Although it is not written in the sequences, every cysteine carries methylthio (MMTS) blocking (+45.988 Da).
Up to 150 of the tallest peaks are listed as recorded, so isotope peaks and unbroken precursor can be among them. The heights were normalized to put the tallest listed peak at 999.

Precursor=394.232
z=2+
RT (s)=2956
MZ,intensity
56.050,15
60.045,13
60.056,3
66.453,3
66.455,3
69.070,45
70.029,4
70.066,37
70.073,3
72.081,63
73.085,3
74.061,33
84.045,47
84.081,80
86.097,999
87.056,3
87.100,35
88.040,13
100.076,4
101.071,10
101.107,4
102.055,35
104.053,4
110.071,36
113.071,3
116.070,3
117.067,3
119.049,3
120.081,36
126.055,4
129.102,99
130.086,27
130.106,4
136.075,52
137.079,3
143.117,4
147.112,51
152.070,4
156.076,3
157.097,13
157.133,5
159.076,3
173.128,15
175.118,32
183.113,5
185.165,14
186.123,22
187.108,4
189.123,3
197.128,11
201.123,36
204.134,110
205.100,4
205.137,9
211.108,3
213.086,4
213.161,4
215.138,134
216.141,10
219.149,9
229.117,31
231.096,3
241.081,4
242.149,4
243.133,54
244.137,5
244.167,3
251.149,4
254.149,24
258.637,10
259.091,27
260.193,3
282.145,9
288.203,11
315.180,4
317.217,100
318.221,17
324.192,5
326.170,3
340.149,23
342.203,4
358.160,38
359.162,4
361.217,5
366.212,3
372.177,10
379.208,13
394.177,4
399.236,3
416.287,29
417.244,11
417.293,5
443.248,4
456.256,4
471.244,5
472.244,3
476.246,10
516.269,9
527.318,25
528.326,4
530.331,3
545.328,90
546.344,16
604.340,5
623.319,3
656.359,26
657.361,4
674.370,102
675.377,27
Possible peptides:
  IEEVLGK | almost certain, 99%
Modified residues: none; Chemical formula: C35H62N8O12; Cleavages seen: 6 of 6; Protein's organism: Saccharomyces cerevisiae
Peaks accounted for: 147.112 = y1 +K | 204.134 = y2 +G | 317.217 = y3 +L | 416.287 = y4 +V | 545.328 = y5 +E | 674.370 = y6 +E | 243.133 = b2 +IE | 372.177 = b3 +E | 471.244 = b4 +V | 129.102 = y1-H2O | 130.086 = y1-NH3 | 186.123 = y2-H2O | 187.108 = y2-NH3 | 527.318 = y5-H2O | 656.359 = y6-H2O | 215.138 = a2 | 443.248 = a4 | 185.165 = internal VL-CO | 201.123 = internal EV-CO | 211.108 = internal EV-H2O | 213.161 = internal VL | 229.117 = internal EV | 231.096 = internal EE-CO | 241.081 = internal EE-H2O | 259.091 = internal EE | 324.192 = internal EVL-H2O | 340.149 = internal EEV-H2O | 342.203 = internal EVL | 358.160 = internal EEV | 72.081 = immonium V | 84.045 = immonium E-H2O | 84.081 = immonium K-NH3 | 86.097 = immonium L/I | 101.107 = immonium K | 102.055 = immonium E | 73.085 = immonium V 13C | 87.100 = immonium L/I 13C | 130.106 = y1-H2O 13C | 205.137 = y2 13C | 216.141 = a2 13C | 244.137 = b2 13C | 318.221 = y3 13C | 359.162 = internal EEV 13C | 417.293 = y4 13C | 472.244 = b4 13C | 528.326 = y5-H2O 13C | 657.361 = y6-H2O 13C | 675.377 = y6 13C

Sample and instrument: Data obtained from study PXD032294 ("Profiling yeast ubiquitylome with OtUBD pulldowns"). Species sampled: Saccharomyces cerevisiae. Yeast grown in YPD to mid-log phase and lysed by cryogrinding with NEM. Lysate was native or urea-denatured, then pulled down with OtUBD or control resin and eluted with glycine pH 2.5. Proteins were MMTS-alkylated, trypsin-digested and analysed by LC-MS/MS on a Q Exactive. The sample: material: whole cell lysate, affinity pulldown eluate; medium: YPD; time: mid-exponential phase. The peptides come from proteins digested with trypsin. Data acquired on Q Exactive.